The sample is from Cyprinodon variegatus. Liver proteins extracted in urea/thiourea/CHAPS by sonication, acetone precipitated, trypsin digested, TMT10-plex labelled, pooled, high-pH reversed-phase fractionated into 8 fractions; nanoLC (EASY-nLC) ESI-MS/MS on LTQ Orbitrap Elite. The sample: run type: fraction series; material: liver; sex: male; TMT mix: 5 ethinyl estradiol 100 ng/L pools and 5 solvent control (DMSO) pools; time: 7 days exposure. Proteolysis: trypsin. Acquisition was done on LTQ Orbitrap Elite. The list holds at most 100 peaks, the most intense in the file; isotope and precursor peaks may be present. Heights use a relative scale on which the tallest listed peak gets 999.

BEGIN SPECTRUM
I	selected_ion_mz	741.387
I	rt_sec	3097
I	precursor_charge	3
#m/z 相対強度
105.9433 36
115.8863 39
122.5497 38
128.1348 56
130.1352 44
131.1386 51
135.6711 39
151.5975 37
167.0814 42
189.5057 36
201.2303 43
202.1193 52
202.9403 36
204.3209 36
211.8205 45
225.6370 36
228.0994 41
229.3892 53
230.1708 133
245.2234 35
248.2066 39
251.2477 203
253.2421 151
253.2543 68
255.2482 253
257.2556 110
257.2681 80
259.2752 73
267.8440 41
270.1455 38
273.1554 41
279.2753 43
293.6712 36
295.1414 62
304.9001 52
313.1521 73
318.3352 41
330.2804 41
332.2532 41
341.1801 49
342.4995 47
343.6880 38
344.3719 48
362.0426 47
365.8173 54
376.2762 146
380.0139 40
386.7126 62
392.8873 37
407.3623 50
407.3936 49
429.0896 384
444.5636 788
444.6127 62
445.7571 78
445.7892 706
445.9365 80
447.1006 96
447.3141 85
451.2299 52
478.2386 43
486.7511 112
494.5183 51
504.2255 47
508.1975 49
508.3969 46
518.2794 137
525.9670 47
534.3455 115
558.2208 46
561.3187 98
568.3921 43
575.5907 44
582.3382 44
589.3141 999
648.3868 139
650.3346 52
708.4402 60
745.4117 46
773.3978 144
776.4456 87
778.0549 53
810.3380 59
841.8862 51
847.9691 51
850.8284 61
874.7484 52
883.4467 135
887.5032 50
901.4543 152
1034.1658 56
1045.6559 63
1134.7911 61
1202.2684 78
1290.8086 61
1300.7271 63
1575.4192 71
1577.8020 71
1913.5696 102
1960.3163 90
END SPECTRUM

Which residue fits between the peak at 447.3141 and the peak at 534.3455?
The two peaks differ by 87.0314; this matches serine (S), residue mass 87.0320.

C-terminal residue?
Lysine, written K.

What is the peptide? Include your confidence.
(+229.16)-SSNAPSQAAASSSAQNSAK(+229.16)
Match probability: 99%
Close rivals: nothing close

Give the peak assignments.
589.31 = b4+ | 901.45 = b7+ | 376.28 = y1+ | 773.40 = b6+ | 648.39 = y4+ | 518.28 = b3+ | 883.45 = b7-H2O+ | 230.17 = intact tag | 534.35 = y3+ | 561.32 = a4+ | 776.45 = y5+ | 447.31 = y2+ | 313.15 = internal PSQ | 295.14 = internal PSQ-H2O | 128.13 = reporter ion | 131.14 = reporter ion | 130.14 = reporter ion

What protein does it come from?
La ribonucleoprotein 1B (A0A3Q2DRC5), residues 1054 to 1072; the same sequence is also encoded elsewhere (other genes: 2).

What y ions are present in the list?
y1, y2, y3, y4 and y5.

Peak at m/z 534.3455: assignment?
m/z 534.3455 represents y3+, namely the last 3 residues (SAK), charge 1+.

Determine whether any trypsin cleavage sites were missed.
Zero.